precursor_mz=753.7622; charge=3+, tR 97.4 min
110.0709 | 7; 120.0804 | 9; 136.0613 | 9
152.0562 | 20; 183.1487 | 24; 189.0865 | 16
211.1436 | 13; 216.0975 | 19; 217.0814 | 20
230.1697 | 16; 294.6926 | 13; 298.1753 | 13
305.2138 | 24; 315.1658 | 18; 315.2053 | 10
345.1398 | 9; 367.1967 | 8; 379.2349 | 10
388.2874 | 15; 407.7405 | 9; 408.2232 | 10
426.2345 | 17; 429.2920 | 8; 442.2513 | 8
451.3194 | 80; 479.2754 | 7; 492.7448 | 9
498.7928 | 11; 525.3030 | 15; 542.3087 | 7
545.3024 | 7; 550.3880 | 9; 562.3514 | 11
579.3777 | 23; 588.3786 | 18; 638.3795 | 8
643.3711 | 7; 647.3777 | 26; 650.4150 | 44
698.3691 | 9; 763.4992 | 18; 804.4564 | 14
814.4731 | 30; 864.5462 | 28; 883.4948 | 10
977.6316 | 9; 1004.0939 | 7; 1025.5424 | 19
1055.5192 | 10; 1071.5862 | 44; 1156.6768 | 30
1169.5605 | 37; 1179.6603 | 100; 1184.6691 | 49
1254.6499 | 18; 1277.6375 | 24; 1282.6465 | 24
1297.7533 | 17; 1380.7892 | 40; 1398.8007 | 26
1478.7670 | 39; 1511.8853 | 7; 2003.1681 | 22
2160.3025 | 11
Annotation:
y1: 451.3194
y2: 579.3777
y3: 650.4150
y4: 763.4992
y5: 864.5462
y6: 977.6316
b5²⁺: 492.7448
b6: 1055.5192
b7: 1169.5605
b8: 1282.6465
b9²⁺: 698.3691
y2-NH3: 562.3514
b3-H3PO4²⁺: 315.2053
b4-H3PO4²⁺: 379.2349
b6-H3PO4²⁺: 479.2754
b7-H3PO4: 1071.5862
b8-H3PO4: 1184.6691
b9-H3PO4: 1297.7533
b10-H3PO4: 1398.8007
b10-H2O: 1478.7670
b11-H3PO4: 1511.8853
a8: 1254.6499
intact tag: 305.2138
Sequence: [+304.2071]-RVS[+79.9663]QEANLLTLAQK[+304.2071]
Match probability: 99%
Formula: C83[13C]14H170N23[15N]4O31P | Calculated monoisotopic mass: 2258.2645 Da | Backbone bonds with an ion: 9 of 13 | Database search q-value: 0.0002 | Protein match: Mitotic deacetylase associated SANT domain protein (Mideas, E9Q2I4) | Location: 454-467 | Stretches of unproven order: R1-E5

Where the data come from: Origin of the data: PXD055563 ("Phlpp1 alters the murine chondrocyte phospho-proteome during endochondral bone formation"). Sample origin: Mus musculus. Conditions of this sample: material: chondrocytes; extract: phosphopeptide enriched (Fe-NTA); fraction: 06. Protein cleavage by trypsin. Instrument | Orbitrap Fusion Lumos.